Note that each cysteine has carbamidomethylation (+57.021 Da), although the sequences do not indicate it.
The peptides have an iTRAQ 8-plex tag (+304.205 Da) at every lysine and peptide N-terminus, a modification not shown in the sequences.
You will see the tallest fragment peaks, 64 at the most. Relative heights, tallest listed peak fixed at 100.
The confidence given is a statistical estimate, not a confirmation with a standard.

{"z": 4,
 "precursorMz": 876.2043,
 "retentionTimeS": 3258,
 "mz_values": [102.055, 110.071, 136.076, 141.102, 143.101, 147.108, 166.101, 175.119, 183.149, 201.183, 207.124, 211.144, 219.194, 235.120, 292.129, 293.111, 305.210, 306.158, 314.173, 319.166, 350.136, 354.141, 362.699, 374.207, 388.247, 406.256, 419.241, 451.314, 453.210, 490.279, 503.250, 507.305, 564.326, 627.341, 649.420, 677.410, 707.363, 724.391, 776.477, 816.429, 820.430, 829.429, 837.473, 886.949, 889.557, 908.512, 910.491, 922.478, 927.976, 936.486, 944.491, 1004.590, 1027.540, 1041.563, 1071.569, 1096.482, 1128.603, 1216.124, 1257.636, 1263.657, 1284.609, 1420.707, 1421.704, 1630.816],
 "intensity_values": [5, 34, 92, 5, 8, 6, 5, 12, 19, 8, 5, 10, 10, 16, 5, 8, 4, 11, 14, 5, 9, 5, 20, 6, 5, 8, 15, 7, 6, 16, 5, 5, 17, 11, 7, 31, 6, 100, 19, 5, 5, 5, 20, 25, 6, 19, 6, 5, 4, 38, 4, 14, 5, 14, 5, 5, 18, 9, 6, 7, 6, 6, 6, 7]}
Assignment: TTGIVLDSGDGVTHN(deam)VPIYEGYALPHAIMR [0.60]; or none of these [0.40]
Precursor neutral mass: 3500.788 Da
Labelled peaks:
mz,ion
102.055,immonium E
110.071,immonium H
136.076,immonium Y
175.119,y1
183.149,internal PI-CO
207.124,internal PH-CO
211.144,internal PI
235.120,internal PH
292.129,internal GYA
293.111,internal YE
305.210,tag ion
306.158,y2
314.173,y5++
350.136,internal YEG
354.141,internal THN(deam)
362.699,y6++
374.207,internal PIY
406.256,b1
419.241,y3
453.210,internal VTHN(deam)
490.279,y4
503.250,internal PIYE
507.305,b2
564.326,b3
627.341,y5
649.420,a4
677.410,b4
707.363,y6-NH3
724.391,y6
776.477,b5
820.430,b14-H2O++
829.429,b14++
837.473,y7
886.949,b15++
889.557,b6
908.512,y8
927.976,b16-NH3++
936.486,b16++
1004.590,b7
1041.563,b18++
1071.569,y9
1128.603,y10
1216.124,b21++
1257.636,y11
1263.657,b10
1420.707,y12
1421.704,y12 M+1
1630.816,y14

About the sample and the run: Enzymatic digestion was performed using trypsin. The instrument used was Q Exactive.